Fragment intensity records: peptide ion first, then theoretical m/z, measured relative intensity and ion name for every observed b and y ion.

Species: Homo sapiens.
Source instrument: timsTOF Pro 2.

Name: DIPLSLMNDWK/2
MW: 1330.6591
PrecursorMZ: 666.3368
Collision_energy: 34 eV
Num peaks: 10
229.118 32 b2
326.171 68 b3
333.192 65 y2
562.262 92 y4
693.302 97 y5
806.387 56 y6
893.419 61 y7
999.482 35 b9
1006.503 100 y8
1103.555 14 y9

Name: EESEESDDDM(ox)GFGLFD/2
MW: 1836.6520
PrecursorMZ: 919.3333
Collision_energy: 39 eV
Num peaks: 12
281.113 79 y2
346.124 29 b3
394.197 42 y3
451.219 100 y4
475.167 53 b4
598.287 38 y5
604.210 94 b5
655.309 49 y6
691.242 49 b6
806.269 51 b7
921.296 18 b8
1036.323 64 b9

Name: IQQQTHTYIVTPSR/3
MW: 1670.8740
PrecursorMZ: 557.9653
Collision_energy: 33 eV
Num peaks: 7
359.204 93 y3
537.291 70 y9^2
672.404 73 y6
715.873 60 y12^2
779.902 100 y13^2
835.467 62 y7
936.515 42 y8

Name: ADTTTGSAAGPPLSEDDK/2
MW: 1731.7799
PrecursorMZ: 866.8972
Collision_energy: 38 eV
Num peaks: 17
288.119 14 b3
377.167 43 y3
389.167 42 b4
490.214 75 b5
547.236 30 b6
593.241 50 y5
634.268 52 b7
705.305 33 b8
706.325 100 y6
776.342 72 b9
833.364 46 b10
900.431 76 y8
957.452 13 y9
1028.490 26 y10
1099.527 27 y11
1186.559 28 y12
1243.580 45 y13

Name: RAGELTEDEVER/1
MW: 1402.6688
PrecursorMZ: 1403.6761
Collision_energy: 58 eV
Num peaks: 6
532.273 22 y4
647.299 94 y5
757.384 73 b7
872.411 20 b8
1229.564 47 b11
1247.575 100 y11

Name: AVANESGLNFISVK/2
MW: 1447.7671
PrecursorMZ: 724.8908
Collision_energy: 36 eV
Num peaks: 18
242.150 42 b3
246.181 73 y2
333.213 100 y3
356.193 39 b4
446.297 81 y4
485.235 70 b5
572.267 42 b6
593.366 77 y5
629.289 26 b7
707.409 63 y6
742.373 36 b8
820.493 54 y7
856.416 37 b9
877.514 73 y8
964.546 98 y9
1093.589 79 y10
1207.632 26 y11
1278.669 21 y12

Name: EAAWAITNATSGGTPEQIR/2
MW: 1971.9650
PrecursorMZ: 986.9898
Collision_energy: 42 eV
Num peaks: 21
272.124 45 b3
288.203 24 y2
416.262 10 y3
458.203 63 b4
529.241 100 b5
642.325 81 b6
642.357 90 y5
743.372 10 b7
743.405 38 y6
800.426 28 y7
857.415 40 b8
857.448 58 y8
928.452 13 b9
944.480 49 y9
1029.500 12 b10
1045.527 28 y10
1116.564 77 y11
1230.575 21 b13
1230.607 26 y12
1331.623 11 b14
1444.739 28 y14

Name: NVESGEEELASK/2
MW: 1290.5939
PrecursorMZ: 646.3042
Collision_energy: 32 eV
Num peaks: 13
214.119 32 b2
234.145 62 y2
305.182 99 y3
343.161 73 b3
418.266 35 y4
430.193 66 b4
547.309 28 y5
616.257 63 b6
676.351 76 y6
805.394 51 y7
862.415 39 y8
949.447 100 y9
1078.490 83 y10